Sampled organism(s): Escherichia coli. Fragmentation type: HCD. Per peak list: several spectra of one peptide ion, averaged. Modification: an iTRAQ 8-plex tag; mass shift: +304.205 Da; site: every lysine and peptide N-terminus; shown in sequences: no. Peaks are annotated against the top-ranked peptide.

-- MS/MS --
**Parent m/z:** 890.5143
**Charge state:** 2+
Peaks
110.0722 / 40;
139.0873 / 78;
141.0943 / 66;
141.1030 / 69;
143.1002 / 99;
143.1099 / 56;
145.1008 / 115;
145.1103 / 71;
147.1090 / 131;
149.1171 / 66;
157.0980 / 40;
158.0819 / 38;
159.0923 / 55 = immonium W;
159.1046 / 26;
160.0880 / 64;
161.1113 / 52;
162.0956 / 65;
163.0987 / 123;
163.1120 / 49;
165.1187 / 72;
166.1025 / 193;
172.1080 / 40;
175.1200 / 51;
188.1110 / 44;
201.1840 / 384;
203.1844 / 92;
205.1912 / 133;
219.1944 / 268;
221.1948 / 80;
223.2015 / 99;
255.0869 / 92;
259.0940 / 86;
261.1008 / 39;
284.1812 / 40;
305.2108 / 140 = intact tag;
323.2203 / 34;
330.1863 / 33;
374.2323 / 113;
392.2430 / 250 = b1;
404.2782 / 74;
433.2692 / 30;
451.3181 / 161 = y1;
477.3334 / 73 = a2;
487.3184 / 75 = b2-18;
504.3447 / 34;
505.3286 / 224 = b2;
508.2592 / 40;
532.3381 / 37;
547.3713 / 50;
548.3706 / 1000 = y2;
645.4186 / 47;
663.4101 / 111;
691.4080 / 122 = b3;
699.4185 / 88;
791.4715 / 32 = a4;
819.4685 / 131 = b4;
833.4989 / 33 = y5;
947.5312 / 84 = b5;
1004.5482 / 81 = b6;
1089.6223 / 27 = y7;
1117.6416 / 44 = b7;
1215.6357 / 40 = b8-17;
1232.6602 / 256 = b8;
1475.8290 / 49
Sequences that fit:
1. SLWQQGIDPK (near certain, 99%)
Mods: only the fixed ones | Monoisotopic mass: 1779.0140 Da | Taxon: Escherichia coli | Residues the ladder does not order: none